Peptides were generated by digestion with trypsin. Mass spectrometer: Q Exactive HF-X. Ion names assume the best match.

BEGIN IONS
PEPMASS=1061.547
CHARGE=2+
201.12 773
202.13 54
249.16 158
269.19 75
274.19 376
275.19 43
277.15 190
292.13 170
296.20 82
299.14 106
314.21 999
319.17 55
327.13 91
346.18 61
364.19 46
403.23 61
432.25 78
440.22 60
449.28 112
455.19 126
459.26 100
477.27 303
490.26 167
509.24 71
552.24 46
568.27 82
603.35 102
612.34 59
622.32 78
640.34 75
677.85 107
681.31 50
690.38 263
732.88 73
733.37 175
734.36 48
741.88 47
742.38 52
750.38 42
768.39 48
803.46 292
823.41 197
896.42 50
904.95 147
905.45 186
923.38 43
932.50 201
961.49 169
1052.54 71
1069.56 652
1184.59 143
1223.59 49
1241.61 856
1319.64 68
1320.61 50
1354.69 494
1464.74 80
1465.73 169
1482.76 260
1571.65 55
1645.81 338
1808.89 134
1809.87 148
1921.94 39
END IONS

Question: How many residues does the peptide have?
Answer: It has 18 residues.

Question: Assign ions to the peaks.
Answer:
- y2 +VR, 274.19
- y3 +E, 403.23
- y4 +S, 490.26
- y5 +L, 603.35
- y6 +S, 690.38
- y7 +L, 803.46
- y8 +E, 932.50
- y9 +H, 1069.56
- y10 +D, 1184.59
- y11 +G, 1241.61
- y12 +L, 1354.69
- y12 2+, 677.85
- y13 +Q, 1482.76
- y13 2+, 741.88
- y14 +Y, 1645.81
- y14 2+, 823.41
- y15 +Y, 1808.89
- y15 2+, 904.95
- y16 +L, 1921.94
- y16 2+, 961.49
- b2 +SI, 201.12
- b3 +L, 314.21
- b4 +Y, 477.27
- b5 +Y, 640.34
- b6 +Q, 768.39
- b11, 1319.64
- y11-H2O, 1223.59
- y13-H2O, 1464.74
- y13-NH3, 1465.73
- y13-H2O 2+, 732.88
- y13-NH3 2+, 733.37
- y15-NH3 2+, 896.42
- b3-H2O, 296.20
- b4-H2O, 459.26
- b5-H2O, 622.32
- b6-H2O, 750.38
- a5, 612.34
- precursor-H2O 2+, 1052.54
- internal YQ, 292.13
- internal LYY, 440.22
- internal YYQ, 455.19
- y13 2+ isotope, 742.38
- y15 2+ isotope, 905.45

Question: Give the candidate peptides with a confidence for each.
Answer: SILYYQLGDHELSLSEVR, probability 99%

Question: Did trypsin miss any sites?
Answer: No missed sites.

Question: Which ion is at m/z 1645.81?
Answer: m/z: 1645.81 | Ion: y14 | Description: the last 14 residues (YQLGDHELSLSEVR), charge 1+

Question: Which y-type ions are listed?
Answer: y2, y3, y4, y5, y6, y7, y8, y9, y10, y11, y12, y13, y14, y15 and y16.

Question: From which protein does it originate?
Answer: DnaJ homolog subfamily C member 3 (Dnajc3, Q9R0T3), residues 229 to 246.